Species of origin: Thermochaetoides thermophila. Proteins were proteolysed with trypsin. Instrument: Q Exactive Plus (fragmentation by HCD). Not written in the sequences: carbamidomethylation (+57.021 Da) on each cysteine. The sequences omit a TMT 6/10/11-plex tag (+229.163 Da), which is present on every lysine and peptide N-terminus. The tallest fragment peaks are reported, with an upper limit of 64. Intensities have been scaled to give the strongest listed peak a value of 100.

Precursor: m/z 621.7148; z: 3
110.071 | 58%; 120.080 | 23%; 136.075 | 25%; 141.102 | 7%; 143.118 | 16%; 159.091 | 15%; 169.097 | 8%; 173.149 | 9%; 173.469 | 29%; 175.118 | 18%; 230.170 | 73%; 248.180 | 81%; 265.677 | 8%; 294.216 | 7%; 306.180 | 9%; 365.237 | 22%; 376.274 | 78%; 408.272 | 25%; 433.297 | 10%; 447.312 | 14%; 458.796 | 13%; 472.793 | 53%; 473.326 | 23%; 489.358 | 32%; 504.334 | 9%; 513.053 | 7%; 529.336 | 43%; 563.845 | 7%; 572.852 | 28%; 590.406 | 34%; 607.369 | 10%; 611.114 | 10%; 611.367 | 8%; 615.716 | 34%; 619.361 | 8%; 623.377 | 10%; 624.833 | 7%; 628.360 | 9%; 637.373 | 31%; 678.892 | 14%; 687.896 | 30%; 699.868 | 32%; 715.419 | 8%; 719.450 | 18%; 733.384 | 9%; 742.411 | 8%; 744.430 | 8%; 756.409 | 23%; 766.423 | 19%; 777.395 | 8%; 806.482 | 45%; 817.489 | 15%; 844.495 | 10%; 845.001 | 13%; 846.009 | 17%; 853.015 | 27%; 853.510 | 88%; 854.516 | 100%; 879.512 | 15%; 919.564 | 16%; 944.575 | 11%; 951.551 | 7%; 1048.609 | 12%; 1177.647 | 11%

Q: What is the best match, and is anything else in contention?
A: KVEELSETLK (99%)

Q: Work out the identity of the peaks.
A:
376.274 y1
230.170 cleaved tag
472.793 b4++
806.482 y5
529.336 b5++
615.716 parent-H2O+++
590.406 y3
489.358 y2
637.373 b7++
687.896 b8++
572.852 b6++
408.272 b3++
719.450 y4
919.564 y6
678.892 b8-H2O++
1048.609 y7
944.575 b4
1177.647 y8
744.430 b9++
294.216 b1++
563.845 b6-H2O++

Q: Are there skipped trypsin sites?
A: 1; cleavage was missed after K1.

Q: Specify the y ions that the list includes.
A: y1, y2, y3, y4, y5, y6, y7 and y8.

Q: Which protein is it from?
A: Cyclin-D1-binding protein 1-like N-terminal domain-containing protein (CTHT_0046410, G0S9M3, Chaetomium thermophilum), residues 198 to 207.

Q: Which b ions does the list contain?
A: b1, b3, b4, b5, b6, b7, b8 and b9.